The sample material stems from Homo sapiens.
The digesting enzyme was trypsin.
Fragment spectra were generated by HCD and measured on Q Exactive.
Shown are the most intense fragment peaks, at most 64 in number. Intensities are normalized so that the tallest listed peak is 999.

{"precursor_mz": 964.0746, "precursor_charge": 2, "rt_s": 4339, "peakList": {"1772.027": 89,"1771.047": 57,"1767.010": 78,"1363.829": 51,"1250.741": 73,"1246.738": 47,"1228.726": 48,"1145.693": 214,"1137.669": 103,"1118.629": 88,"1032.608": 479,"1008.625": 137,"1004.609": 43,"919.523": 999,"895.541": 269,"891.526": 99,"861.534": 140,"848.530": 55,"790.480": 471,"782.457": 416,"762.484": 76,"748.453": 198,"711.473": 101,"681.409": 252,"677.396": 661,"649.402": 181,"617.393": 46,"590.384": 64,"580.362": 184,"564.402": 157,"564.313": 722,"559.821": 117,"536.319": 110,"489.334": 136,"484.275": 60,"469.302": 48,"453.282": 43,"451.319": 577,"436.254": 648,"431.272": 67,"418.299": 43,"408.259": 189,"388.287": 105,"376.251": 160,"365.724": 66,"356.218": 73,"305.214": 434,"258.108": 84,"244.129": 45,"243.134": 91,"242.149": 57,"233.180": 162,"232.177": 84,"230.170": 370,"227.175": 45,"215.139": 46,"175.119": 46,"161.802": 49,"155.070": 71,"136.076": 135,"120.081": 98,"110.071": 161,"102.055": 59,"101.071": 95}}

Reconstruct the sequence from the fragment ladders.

Precursor at m/z 964.0746 and 2+, hence neutral mass 1926.135 Da.

y-ion series, C-terminus onward, starting at 19.018 (water plus a proton):
y1 451.319: +432.301 = K(+304.21)
y2 580.362: +129.043 = E
y3 681.409: +101.047 = T
y4 782.457: +101.048 = T
y5 895.541: +113.084 = L/I
y6 1008.625: +113.084 = L/I
y7 1137.669: +129.044 = E
y8 1250.741: +113.072 = L/I
y9 1363.829: +113.088 = L/I
Going from the last y ion to the whole peptide (MH+): 563.31 = a gap that fits C(+57.02) + V, or M + Q, after taking off the terminal +304.21 (order open)

b ladder as read from the N-terminus, with a proton (1.007) as the base:
b1 436.254: +435.247 = M with the terminal +304.21
b2 564.313: +128.059 = Q
b3 677.396: +113.083 = L/I
b4 790.480: +113.084 = L/I
b5 919.523: +129.043 = E
b6 1032.608: +113.085 = L/I
b7 1145.693: +113.085 = L/I
b8 1246.738: +101.045 = T
Interval from the last b ion to the full peptide (MH+ less H2O): 662.39 = a gap, not read here

The matched peptide reads (tmtpro)-MQLLEIITTEK(tmtpro) and has a calculated mass of 1926.136 Da. Note that the steps do not separate L from I.

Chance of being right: 0.99
Peak labels: 919.523 is b5, 564.313 is b2, 677.396 is b3, 436.254 is b1, 451.319 is y1, 1032.608 is b6, 790.480 is b4, 305.214 is intact tag, 782.457 is y4, 895.541 is y5, 681.409 is y3, 1145.693 is b7, 408.259 is a1, 580.362 is y2, 649.402 is a3, 1008.625 is y6, 536.319 is a2, 1137.669 is y7, 891.526 is a5, 101.071 is Q immonium, 243.134 is int(LE), 762.484 is a4, 356.218 is int(LLE), 1250.741 is y8, 484.275 is int(QLLE), 102.055 is E immonium, 242.149 is int(QL), 1363.829 is y9, 469.302 is int(LLEI), 1228.726 is b8-H2O, 1246.738 is b8, 215.139 is int(IT), 227.175 is int(LL), 1004.609 is a6
Probably mixed in: (tmtpro)-AITTGLQEYVEAVSFQHFIK(tmtpro) (3+, m/z 963.87): 489.334 is b2, 564.402 is y2, 590.384 is b3, 711.473 is y3, 748.453 is b5, 848.530 is y4, 861.534 is b6, 1118.629 is b8